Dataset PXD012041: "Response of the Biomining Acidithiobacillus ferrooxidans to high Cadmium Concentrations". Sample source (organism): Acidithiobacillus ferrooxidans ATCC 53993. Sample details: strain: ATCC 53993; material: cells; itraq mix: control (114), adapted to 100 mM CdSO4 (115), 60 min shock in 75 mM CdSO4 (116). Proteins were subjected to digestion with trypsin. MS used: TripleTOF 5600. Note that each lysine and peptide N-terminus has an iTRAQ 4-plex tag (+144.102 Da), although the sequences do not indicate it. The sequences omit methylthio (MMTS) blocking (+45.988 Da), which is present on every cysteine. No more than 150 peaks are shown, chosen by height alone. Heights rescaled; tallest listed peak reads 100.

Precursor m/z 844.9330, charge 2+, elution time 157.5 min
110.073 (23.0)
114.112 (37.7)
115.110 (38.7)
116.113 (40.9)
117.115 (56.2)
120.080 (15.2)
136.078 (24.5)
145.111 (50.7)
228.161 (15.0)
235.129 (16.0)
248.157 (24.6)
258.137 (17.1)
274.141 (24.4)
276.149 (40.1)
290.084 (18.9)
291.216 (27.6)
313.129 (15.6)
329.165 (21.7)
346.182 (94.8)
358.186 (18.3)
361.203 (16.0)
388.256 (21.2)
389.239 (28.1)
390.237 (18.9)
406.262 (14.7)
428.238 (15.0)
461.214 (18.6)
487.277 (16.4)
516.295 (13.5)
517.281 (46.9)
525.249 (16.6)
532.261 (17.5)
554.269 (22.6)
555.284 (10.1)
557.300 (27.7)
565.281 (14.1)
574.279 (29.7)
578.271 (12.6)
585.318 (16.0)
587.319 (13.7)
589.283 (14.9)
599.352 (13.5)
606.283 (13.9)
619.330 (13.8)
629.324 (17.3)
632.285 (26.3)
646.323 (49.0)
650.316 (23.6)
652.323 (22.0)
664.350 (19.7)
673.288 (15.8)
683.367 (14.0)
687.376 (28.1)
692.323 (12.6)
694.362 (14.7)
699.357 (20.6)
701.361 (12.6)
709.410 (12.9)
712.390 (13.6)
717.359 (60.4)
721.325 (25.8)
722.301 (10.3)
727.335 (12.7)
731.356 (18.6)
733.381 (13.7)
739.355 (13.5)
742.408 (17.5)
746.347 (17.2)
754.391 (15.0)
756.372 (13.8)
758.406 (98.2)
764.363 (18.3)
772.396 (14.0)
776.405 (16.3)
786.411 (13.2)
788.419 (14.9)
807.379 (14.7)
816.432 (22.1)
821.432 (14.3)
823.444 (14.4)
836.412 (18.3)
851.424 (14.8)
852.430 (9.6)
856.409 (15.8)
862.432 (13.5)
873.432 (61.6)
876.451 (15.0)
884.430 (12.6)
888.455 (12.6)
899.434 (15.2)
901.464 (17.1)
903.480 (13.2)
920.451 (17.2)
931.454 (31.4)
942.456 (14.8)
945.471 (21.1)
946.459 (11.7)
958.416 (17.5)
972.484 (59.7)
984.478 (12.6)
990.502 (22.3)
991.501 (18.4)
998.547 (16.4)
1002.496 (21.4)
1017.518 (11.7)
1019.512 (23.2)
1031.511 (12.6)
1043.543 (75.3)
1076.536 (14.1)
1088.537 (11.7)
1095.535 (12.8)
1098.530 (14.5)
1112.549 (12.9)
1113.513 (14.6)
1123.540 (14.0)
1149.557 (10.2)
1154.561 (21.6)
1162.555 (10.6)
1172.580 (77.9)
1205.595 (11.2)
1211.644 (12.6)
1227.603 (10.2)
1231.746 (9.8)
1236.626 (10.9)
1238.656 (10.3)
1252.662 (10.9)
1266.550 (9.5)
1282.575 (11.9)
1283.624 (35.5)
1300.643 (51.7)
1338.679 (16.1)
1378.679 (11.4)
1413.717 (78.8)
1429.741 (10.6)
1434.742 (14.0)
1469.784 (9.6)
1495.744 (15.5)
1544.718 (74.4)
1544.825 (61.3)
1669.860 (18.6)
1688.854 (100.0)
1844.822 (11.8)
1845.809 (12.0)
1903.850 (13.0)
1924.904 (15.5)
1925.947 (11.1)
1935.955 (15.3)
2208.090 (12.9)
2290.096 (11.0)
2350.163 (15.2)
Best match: MLQEAVDALLDNGR (99%)
Modifications: only the fixed ones; Explained intensity: 42%; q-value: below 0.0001
Peak identities: 114.112 (tag reporter) | 115.110 (tag reporter) | 116.113 (tag reporter) | 117.115 (tag reporter) | 248.157 (a1) | 276.149 (b1) | 346.182 (y3) | 389.239 (b2) | 461.214 (y4) | 517.281 (b3) | 574.279 (y5) | 578.271 (y11-NH3^2) | 646.323 (b4) | 687.376 (y6) | 699.357 (b5-H2O) | 717.359 (b5) | 758.406 (y7) | 816.432 (b6) | 836.412 (p-NH3^2) | 856.409 (y8-NH3) | 873.432 (y8) | 931.454 (b7) | 972.484 (y9) | 984.478 (b8-H2O) | 1002.496 (b8) | 1043.543 (y10) | 1154.561 (y11-H2O) | 1172.580 (y11) | 1211.644 (b10-NH3) | 1283.624 (y12-NH3) | 1300.643 (y12) | 1413.717 (y13) | 1688.854 (p)